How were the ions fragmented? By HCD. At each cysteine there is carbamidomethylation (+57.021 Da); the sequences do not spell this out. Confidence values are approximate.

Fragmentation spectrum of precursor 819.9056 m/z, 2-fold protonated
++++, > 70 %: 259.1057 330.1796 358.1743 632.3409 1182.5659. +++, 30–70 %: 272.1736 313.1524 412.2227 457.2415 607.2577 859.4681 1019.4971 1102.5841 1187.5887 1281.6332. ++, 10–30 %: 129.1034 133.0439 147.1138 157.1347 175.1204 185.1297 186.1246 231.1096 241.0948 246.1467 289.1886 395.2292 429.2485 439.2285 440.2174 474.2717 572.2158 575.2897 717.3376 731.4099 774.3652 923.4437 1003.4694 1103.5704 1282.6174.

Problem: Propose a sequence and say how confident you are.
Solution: GSNVVYCGAVGTGQAAK, probability 99%

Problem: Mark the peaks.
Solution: 129.1034 [y1-H2O], 133.0439 [imm. C(cam)], 147.1138 [y1], 231.1096 [a3], 241.0948 [b3-H2O], 259.1057 [b3], 289.1886 [y3], 330.1796 [a4], 358.1743 [b4], 429.2485 [a5], 439.2285 [b5-H2O], 440.2174 [b5-NH3], 457.2415 [b5], 474.2717 [y5], 632.3409 [y7], 731.4099 [y8], 859.4681 [y10], 1019.4971 [y11], 1182.5659 [y12], 1281.6332 [y13]

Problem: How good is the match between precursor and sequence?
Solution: Computed m/z 819.8989, giving +8.2 ppm error.

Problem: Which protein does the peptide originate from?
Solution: 3-hydroxyisobutyrate dehydrogenase, mitochondrial (HIBADH, P31937), residues 193 to 209.

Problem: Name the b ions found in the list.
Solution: b3, b4 and b5.

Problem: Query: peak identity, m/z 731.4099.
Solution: The signal at m/z 731.4099 corresponds to y8, namely the last 8 residues (VGTGQAAK), charge 1+.